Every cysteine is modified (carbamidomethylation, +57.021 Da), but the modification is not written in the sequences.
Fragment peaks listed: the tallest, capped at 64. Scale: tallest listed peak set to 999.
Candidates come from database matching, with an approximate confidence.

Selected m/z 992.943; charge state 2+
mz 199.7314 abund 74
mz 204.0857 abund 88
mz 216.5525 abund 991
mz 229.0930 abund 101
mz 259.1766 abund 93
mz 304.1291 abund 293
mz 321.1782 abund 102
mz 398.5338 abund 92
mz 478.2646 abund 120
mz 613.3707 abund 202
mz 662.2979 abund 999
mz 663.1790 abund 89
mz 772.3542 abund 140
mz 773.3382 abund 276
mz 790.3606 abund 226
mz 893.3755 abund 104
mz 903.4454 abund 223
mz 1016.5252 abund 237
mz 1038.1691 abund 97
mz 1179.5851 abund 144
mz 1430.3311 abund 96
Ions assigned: 229.0930 = b3, 321.1782 = y3, 662.2979 = y6, 772.3542 = y7-18, 773.3382 = y7-17, 790.3606 = y7, 903.4454 = y8, 1016.5252 = y9, 1179.5851 = y10
Proposed sequence: NGGETSEMYLIQPEDSSK
Estimated confidence: 90%
Elemental formula: C82H129N21O34S
Explained intensity: 51%
Bond coverage: 7 of 17
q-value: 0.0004
Protein match: Fibrinogen beta chain (FGB, A0AAA9RU55)
Protein positions: 333-350
Observed mass: 1983.871 Da
Order taken from the database: N1-G3, E4-M8, P13-D15, S16-K18

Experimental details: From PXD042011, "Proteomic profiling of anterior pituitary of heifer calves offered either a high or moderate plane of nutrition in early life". The sample is from Bos taurus. Experimental condition: material: anterior pituitary; time: 21 weeks of age. Peptides were generated by digestion with trypsin. Note that the data were acquired on Q Exactive HF with HCD fragmentation.